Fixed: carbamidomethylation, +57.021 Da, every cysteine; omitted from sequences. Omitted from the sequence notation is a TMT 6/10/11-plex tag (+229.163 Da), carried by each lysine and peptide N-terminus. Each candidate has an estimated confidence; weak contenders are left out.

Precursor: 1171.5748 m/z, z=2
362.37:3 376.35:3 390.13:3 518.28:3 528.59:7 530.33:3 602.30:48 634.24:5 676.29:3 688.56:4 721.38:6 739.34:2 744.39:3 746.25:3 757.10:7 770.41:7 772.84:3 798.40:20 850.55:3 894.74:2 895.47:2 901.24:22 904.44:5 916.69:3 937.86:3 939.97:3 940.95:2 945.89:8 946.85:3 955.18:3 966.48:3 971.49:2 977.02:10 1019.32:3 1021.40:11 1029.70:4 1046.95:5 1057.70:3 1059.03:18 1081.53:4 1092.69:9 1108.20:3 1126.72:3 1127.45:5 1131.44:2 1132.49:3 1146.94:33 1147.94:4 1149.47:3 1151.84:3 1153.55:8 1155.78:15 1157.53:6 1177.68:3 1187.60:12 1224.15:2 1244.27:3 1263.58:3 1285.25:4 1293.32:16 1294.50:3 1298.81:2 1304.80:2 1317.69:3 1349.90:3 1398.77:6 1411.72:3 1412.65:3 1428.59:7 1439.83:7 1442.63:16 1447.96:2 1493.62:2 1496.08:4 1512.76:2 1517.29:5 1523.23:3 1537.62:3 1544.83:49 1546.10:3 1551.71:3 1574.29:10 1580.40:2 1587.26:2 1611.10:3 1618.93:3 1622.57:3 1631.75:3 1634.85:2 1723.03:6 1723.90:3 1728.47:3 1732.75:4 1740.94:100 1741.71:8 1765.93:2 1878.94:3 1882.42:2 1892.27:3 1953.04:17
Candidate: CPDPVPMEPSVVEVICER, 99%
Elemental formula: C97[13C]4H165N24[15N]O32S3; Calculated monoisotopic mass: 2341.1319 Da; Share of listed intensity explained: 42%; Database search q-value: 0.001; Source protein: Vacuolar protein sorting-associated protein 51 homolog (VPS51, Q9UID3); Location: 764-781; Taxon: Homo sapiens; Precursor neutral mass: 2341.135 Da; Order taken from the database: P2-D3, P4-V5, M7-E8, P9-V11, V12-E13, C16-R18
Ion assignments:
1740.94 y15
1544.83 y13
602.30 b3
798.40 b5
1953.04 y17
1155.78 b8
1187.60 y10
977.02 y17^2
770.41 a5
904.44 y7
676.29 y5
1878.94 b15
362.37 a1
1765.93 b14
895.47 b6

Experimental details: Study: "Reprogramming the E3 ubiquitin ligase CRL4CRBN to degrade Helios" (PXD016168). Source species: Homo sapiens. Sample details: run type: fraction series; strain: Jurkat; material: cells; health: T-cell acute lymphoblastic leukemia cell line; time: 4 hours; tmt channels: vehicle (DMSO) x3, ALV1 1 µM, ALV2 1 µM; fraction: 13. Digest: trypsin. Recorded with CID fragmentation (instrument: Orbitrap Fusion Lumos). Fragments were measured at unit resolution, so match them within 0.5 m/z.